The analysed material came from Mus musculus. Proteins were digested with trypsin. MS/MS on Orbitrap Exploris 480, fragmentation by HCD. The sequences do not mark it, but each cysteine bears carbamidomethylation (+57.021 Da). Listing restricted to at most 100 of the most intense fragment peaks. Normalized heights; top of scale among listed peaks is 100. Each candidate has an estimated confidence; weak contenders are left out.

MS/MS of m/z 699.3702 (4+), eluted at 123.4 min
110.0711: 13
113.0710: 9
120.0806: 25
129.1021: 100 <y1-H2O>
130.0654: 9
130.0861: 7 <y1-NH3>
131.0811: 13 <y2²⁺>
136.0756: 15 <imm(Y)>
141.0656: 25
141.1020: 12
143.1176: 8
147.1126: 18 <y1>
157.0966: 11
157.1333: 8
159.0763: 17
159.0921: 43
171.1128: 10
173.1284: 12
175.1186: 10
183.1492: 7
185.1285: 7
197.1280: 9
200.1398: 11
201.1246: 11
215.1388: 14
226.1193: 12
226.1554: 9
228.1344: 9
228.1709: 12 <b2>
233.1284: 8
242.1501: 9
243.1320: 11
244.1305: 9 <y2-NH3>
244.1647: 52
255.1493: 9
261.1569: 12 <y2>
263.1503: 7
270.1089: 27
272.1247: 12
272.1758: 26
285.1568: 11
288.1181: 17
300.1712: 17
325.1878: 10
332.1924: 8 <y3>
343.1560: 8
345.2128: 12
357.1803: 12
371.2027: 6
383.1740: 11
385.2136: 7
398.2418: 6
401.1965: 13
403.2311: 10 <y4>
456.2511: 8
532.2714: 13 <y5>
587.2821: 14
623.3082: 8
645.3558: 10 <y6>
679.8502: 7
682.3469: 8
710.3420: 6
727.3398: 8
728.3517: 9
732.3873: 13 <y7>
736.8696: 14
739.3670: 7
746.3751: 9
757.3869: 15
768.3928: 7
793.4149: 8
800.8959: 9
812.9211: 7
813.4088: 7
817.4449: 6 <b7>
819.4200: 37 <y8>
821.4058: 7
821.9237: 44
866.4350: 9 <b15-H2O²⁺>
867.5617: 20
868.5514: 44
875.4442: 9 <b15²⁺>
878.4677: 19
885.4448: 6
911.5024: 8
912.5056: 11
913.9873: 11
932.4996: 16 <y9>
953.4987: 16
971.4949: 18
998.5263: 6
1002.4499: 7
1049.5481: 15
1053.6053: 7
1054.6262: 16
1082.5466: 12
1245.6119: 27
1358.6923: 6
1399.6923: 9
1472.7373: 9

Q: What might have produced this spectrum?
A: VKPYTVEMSKEELQSLISSLEAANK
Assignment confidence: almost certain
Could also be: n/a

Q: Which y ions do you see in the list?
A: y1, y2, y3, y4, y5, y6, y7, y8 and y9.

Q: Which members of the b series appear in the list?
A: b2, b7 and b15.